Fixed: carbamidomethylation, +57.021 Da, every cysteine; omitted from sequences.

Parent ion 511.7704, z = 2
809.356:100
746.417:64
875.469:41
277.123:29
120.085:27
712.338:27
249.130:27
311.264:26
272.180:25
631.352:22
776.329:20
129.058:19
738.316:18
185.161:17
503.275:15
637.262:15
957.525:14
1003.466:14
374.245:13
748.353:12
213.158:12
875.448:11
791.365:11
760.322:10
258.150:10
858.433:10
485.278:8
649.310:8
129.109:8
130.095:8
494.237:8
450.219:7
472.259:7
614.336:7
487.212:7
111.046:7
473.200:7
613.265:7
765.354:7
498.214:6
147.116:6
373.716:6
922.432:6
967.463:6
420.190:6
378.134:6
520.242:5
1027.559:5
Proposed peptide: FEDKEVQK
Est. probability: 95%
Mods: none
Theoretical neutral mass: 1021.5080 Da
Error: +17.8 ppm
Explained intensity: 24%
Bond coverage: 5 of 7
Neutral mass: 1021.526 Da
Order not shown by the fragments: D3-K4, Q7-K8
Matched peaks:
| m/z | ion |
|---|---|
| 746.417 | y6 |
| 277.123 | b2 |
| 503.275 | y4 |
| 374.245 | y3 |
| 748.353 | b6 |
| 875.448 | y7 |
| 258.150 | y2-NH3 |
| 858.433 | y7-NH3 |
| 485.278 | y4-H2O |
| 520.242 | b4 |

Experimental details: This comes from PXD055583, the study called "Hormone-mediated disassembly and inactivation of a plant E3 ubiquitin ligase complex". Source organism: Arabidopsis thaliana. The protease used was trypsin. Measured on TripleTOF 5600.